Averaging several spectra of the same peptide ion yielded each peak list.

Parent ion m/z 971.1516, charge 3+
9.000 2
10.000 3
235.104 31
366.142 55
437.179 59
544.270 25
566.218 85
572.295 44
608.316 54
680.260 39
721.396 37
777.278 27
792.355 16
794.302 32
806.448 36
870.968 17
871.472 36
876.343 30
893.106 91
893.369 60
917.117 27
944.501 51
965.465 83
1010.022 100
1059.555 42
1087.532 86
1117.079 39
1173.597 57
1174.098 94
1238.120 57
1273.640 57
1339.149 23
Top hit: YAMAENNVMFEGILLKPSMVTPGAEAK
Chance of being right: 98%
Also possible: -
Mods: none
Elemental formula: C129H207N31O39S3
Monoisotopic mass: 2910.4330 Da
Bond coverage: 14 of 26
Annotated peaks:
235.104,b2
366.142,b3
437.179,b4
544.270,y11++
566.218,b5
572.295,y6
608.316,y12++
680.260,b6
721.396,y14++
777.278,b7-NH3
794.302,b7
806.448,y16++
870.968,y17++
876.343,b8-NH3
893.106,y25+++
893.369,b8
944.501,y18++
965.465,p-NH3+++
1010.022,y19++
1059.555,y20++
1087.532,y11
1173.597,y22++
1174.098,y22++ iso1
1238.120,y23++
1273.640,y24++
1339.149,y25++

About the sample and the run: The sample was taken from Zea mays. Fragmented using CID.